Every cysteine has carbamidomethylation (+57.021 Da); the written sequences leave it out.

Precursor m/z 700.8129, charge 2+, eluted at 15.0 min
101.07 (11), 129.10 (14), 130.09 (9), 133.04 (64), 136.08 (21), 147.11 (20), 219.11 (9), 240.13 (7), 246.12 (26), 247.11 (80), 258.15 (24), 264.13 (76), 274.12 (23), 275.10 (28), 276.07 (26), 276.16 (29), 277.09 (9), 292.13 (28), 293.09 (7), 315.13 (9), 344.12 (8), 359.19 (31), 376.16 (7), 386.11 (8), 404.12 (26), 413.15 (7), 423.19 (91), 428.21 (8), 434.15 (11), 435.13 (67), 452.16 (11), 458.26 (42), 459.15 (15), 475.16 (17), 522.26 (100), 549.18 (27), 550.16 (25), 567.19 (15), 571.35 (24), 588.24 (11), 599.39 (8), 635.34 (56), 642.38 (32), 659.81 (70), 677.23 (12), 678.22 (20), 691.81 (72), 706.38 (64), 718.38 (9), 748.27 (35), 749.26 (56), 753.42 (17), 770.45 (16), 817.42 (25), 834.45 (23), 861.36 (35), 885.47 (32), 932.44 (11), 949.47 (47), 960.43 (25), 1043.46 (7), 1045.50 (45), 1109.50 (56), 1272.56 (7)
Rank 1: QYCDQAIVM(ox)EK - 0.99
Modifications: oxidation on M9
Elemental formula: C58H93N15O21S2
Bonds covered: 10 of 10
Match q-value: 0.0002
Protein match: Lipopolysaccharide/O-antigen transport protein (VC_0247, Q9KVA2)
Taxon: Vibrio cholerae
Neutral mass: 1399.611 Da
Residues whose order the peaks leave open: none
Explained peaks: 101.07: a1, 129.10: y1-H2O, 130.09: y1-NH3, 133.04: Imm-C(cam), 136.08: Imm-Y, 147.11: y1, 258.15: y2-H2O, 264.13: a2, 274.12: b2-H2O, 275.10: b2-NH3, 276.07: internal CD, 276.16: y2, 277.09: internal M(ox)E, 292.13: b2, 315.13: internal DQA, 359.19: y3-CH4SO, 376.16: internal VM(ox)E, 404.12: internal CDQ, 423.19: y3, 428.21: internal DQAI, 434.15: b3-H2O, 435.13: b3-NH3, 452.16: b3, 458.26: y4-CH4SO, 475.16: internal CDQA, 522.26: y4, 549.18: b4-H2O, 550.16: b4-NH3, 567.19: b4, 571.35: y5-CH4SO, 635.34: y5, 642.38: y6-CH4SO, 677.23: b5-H2O, 678.22: b5-NH3, 691.81: precursor-H2O^2, 706.38: y6, 748.27: b6-H2O, 749.26: b6-NH3, 817.42: y7-NH3, 834.45: y7, 861.36: b7-H2O, 885.47: y8-CH4SO, 932.44: y8-NH3, 949.47: y8, 960.43: b8-H2O, 1045.50: y9-CH4SO, 1109.50: y9, 1272.56: y10

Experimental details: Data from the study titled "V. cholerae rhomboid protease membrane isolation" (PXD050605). The sample comes from Vibrio cholerae O1 biovar El Tor str. N16961. Conditions of this sample: strain: N16961; material: membrane fraction; fraction: gel band 10. Digest: trypsin. Measurements were performed with Orbitrap Fusion Lumos as the instrument.